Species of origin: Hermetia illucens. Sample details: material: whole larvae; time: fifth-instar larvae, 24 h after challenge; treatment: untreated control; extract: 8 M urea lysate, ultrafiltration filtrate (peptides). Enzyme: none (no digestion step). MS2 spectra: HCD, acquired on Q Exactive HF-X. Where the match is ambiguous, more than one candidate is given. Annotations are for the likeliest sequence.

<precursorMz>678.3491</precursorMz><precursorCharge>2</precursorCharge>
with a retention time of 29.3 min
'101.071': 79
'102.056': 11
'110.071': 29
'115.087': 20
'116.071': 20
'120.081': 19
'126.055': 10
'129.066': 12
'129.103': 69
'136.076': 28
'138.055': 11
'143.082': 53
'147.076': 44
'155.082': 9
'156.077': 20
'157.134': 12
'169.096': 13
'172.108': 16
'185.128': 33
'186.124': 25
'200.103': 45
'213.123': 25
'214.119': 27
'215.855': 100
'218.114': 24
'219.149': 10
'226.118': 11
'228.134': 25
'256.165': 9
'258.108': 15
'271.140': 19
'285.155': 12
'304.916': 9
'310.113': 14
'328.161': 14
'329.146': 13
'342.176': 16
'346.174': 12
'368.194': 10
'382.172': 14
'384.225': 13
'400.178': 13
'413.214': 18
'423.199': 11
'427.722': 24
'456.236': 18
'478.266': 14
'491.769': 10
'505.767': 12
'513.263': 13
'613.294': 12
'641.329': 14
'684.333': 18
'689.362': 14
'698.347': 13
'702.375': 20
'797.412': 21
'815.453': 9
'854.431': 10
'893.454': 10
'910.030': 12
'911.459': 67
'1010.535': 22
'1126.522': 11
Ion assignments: Q immonium 101.071, E immonium 102.056, y2-18 129.066, y2 147.076, a2 157.134, b2 185.128, y3-18 200.103, int. GVG 214.119, y3 218.114, b3 256.165, int. AAQ 271.140, int. QGV 285.155, y4-18 328.161, y4-17 329.146, int. QGVG 342.176, y4 346.174, b4 384.225, b5 513.263, b6 641.329, b7 698.347, b8 797.412, b9 854.431, b10-18 893.454, b10 911.459, b11 1010.535
Best candidate: IAAQEQGVGGVQAAG [0.99]
Molecular formula: C56H94N18O21
Share of listed intensity explained: 42%
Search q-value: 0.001
Precursor neutral mass: 1354.684 Da